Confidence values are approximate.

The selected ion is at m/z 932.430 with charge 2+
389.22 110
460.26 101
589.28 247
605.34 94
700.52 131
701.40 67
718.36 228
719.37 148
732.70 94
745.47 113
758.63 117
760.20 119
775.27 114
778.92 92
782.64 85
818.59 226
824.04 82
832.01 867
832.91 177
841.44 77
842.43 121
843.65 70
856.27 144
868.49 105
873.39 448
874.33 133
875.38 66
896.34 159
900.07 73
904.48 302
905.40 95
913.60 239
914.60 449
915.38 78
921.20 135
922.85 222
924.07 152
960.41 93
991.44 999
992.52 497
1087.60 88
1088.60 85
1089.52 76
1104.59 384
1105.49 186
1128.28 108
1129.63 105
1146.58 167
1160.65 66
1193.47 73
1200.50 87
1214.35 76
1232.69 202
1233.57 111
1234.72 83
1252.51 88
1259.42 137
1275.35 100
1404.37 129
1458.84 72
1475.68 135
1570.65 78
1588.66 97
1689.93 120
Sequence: DLC(+57.02)DQQLSWEEALTR [high, 99%]
Formula: C78H122N22O29S; Theoretical neutral mass: 1862.8469 Da; Share of listed intensity explained: 48%; Species: Ceratopteris richardii; Neutral mass: 1862.845 Da
Ions assigned: 460.26 y4, 589.28 y5, 718.36 y6, 904.48 y7, 991.44 y8, 1104.59 y9, 1232.69 y10, 1475.68 y12, 818.59 y13(2+), 760.20 b6, 873.39 b7, 960.41 b8, 1146.58 b9, 1588.66 b13, 1087.60 y9-17, 1458.84 y12-17, 1570.65 b13-18, 389.22 y3 or b3, 874.33 b7 M+1, 905.40 y7 M+1, 992.52 y8 M+1, 1105.49 y9 M+1, 1233.57 y10 M+1

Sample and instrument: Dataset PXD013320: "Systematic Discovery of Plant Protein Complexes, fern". The biological material was derived from Ceratopteris richardii. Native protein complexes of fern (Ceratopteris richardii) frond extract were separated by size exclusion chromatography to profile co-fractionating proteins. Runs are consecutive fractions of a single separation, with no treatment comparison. Sample conditions: run type: fraction series; material: frond extract; extract: native extract, size exclusion chromatography. Digestion of the proteins employed trypsin. MS instrument: Orbitrap Fusion. Fragment tolerance: 0.5 m/z.